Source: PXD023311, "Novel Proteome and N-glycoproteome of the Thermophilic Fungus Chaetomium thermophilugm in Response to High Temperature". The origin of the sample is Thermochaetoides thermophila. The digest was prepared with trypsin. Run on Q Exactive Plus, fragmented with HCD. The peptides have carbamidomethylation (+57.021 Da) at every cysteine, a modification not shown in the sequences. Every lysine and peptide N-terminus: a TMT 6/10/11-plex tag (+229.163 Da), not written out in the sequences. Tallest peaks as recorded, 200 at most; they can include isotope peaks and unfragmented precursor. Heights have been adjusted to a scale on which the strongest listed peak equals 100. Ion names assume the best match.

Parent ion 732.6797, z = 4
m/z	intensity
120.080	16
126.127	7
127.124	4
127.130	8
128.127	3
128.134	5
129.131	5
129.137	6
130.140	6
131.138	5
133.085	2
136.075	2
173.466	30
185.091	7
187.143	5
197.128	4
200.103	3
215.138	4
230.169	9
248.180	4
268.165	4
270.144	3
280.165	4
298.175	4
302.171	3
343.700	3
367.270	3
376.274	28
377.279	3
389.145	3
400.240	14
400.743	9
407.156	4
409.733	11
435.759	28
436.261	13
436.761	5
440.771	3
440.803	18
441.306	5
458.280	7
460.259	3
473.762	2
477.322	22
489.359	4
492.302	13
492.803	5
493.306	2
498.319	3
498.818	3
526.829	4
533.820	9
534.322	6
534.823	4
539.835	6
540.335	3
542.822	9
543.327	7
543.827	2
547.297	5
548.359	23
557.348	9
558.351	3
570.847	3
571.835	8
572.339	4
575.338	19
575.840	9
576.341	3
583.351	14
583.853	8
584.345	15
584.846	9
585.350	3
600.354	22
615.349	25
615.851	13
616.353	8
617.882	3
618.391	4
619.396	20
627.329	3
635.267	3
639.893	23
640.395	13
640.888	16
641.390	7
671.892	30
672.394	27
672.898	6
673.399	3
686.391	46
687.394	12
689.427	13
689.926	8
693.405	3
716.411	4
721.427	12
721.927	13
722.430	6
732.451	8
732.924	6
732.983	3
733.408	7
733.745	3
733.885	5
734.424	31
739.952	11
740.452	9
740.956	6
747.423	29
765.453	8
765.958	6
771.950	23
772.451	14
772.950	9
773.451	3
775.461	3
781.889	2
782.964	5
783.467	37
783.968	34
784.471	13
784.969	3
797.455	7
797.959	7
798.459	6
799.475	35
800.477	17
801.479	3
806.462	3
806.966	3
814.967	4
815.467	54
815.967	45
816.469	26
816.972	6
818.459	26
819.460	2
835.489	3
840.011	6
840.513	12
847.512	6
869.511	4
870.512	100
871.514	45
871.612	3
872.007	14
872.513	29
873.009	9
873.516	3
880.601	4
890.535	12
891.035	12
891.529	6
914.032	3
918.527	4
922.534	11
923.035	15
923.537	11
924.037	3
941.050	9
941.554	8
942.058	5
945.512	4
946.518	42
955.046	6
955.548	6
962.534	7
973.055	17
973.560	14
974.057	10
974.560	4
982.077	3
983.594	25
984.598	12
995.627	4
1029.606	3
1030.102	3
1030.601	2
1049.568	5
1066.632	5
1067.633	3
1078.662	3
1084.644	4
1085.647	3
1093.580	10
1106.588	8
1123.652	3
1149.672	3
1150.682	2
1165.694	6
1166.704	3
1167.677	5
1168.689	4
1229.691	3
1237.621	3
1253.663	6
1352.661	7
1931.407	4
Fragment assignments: 376.274 is y1, 367.270 is y2 2+, 880.601 is y3, 440.803 is y3 2+, 995.627 is y4, 498.319 is y4 2+, 571.835 is y5 2+, 1229.691 is y6, 615.349 is y6 2+, 671.892 is y7 2+, 721.427 is y8 2+, 771.950 is y9 2+, 815.467 is y10 2+, 922.534 is y12 2+, 973.055 is y13 2+, 1029.606 is y14 2+, 458.280 is b2, 557.348 is b3, 686.391 is b4, 799.475 is b5, 870.512 is b6, 983.594 is b7, 1084.644 is b8, 1078.662 is y5-CH4SO, 539.835 is y5-CH4SO 2+, 1165.694 is y6-CH4SO, 583.351 is y6-CH4SO 2+, 639.893 is y7-CH4SO 2+, 689.427 is y8-CH4SO 2+, 739.952 is y9-CH4SO 2+, 783.467 is y10-CH4SO 2+, 806.462 is y10-H2O 2+, 890.535 is y12-CH4SO 2+, 941.050 is y13-CH4SO 2+, 1066.632 is b8-H2O, 1167.677 is b9-H2O, 302.171 is internal TLS, 120.080 is imm. F, 230.169 is intact tag, 126.127 is reporter, 127.124 is reporter, 127.130 is reporter, 128.127 is reporter, 128.134 is reporter, 129.131 is reporter, 129.137 is reporter, 130.140 is reporter, 131.138 is reporter, 377.279 is y1 iso1, 441.306 is y3 2+ iso1, 498.818 is y4 2+ iso1, 540.335 is y5-CH4SO 2+ iso1, 558.351 is b3 iso1, 572.339 is y5 2+ iso1, 583.853 is y6-CH4SO 2+ iso1, 615.851 is y6 2+ iso1, 616.353 is y6 2+ iso2, 640.395 is y7-CH4SO 2+ iso1, 672.394 is y7 2+ iso1, 672.898 is y7 2+ iso2, 673.399 is y7 2+ iso3, 687.394 is b4 iso1, 689.926 is y8-CH4SO 2+ iso1, 721.927 is y8 2+ iso1, 722.430 is y8 2+ iso2, 740.452 is y9-CH4SO 2+ iso1, 740.956 is y9-CH4SO 2+ iso2, 772.451 is y9 2+ iso1, 772.950 is y9 2+ iso2, 773.451 is y9 2+ iso3, 783.968 is y10-CH4SO 2+ iso1, 784.471 is y10-CH4SO 2+ iso2, 784.969 is y10-CH4SO 2+ iso3, 800.477 is b5 iso1, 801.479 is b5 iso2, 806.966 is y10-H2O 2+ iso1, 815.967 is y10 2+ iso1, 816.469 is y10 2+ iso2, 816.972 is y10 2+ iso3, 871.514 is b6 iso1, 872.513 is b6 iso2, 873.516 is b6 iso3, 891.035 is y12-CH4SO 2+ iso1, 891.529 is y12-CH4SO 2+ iso2, 923.035 is y12 2+ iso1, 923.537 is y12 2+ iso2, 924.037 is y12 2+ iso3, 941.554 is y13-CH4SO 2+ iso1, 942.058 is y13-CH4SO 2+ iso2, 973.560 is y13 2+ iso1, 974.057 is y13 2+ iso2, 974.560 is y13 2+ iso3, 984.598 is b7 iso1, 1030.102 is y14 2+ iso1, 1030.601 is y14 2+ iso2, 1067.633 is b8-H2O iso1, 1085.647 is b8 iso1, 1166.704 is y6-CH4SO iso1, 1168.689 is b9-H2O iso1
First choice: EVVELAITTLSTVLSM[Oxidation]DFKK
Probability: 0.99
Next best: none
Modified residues: oxidation on M16; Elemental formula: C124[13C]12H230N25[15N]3O39S; Monoisotopic mass: 2926.6909 Da; Share of listed intensity explained: 61%; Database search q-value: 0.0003; Protein: Proteasome alpha-type subunits domain-containing protein (CTHT_0063920, G0SEJ0); Organism: Chaetomium thermophilum; Stretches of unproven order: E1-V2, T9-L10